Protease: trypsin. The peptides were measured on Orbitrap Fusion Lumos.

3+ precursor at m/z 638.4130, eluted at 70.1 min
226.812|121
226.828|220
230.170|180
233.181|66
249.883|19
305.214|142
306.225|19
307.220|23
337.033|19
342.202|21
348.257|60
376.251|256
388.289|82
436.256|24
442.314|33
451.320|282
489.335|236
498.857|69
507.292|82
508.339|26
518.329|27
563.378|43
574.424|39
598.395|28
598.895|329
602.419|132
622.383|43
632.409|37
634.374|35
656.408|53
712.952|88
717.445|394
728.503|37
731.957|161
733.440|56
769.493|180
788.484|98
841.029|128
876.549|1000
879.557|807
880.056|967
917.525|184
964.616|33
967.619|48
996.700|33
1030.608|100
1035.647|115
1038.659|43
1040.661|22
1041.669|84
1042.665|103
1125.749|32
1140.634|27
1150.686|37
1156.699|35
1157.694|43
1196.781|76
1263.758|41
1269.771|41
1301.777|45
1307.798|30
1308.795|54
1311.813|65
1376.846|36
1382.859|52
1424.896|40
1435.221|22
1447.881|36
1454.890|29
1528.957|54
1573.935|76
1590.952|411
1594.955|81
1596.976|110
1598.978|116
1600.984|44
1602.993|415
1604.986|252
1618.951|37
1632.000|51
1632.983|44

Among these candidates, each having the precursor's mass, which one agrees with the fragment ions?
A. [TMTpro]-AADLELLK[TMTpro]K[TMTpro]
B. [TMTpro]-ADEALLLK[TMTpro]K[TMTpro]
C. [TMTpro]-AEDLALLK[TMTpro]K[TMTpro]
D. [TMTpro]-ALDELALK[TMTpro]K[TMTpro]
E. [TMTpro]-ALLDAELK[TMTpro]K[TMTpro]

Candidate E, [TMTpro]-ALLDAELK[TMTpro]K[TMTpro]. Matched b and y ion counts: 9 for A, 9 for B, 9 for C, 12 for D and 21 for E.

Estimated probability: 99%
Peak annotations: intact tag at 305.214 | internal LLD at 342.202 | a1 at 348.257 | b1 at 376.251 | y2^2 at 442.314 | y1 at 451.320 | b2 at 489.335 | y3^2 at 498.857 | y4^2 at 563.378 | a3 at 574.424 | y5^2 at 598.895 | b3 at 602.419 | p-18^3 at 632.409 | y6^2 at 656.408 | y7^2 at 712.952 | b4 at 717.445 | b8^2 at 731.957 | y8^2 at 769.493 | b5 at 788.484 | b6 at 917.525 | y3 at 996.700 | b7 at 1030.608 | y4 at 1125.749 | y5 at 1196.781 | y6 at 1311.813 | y7 at 1424.896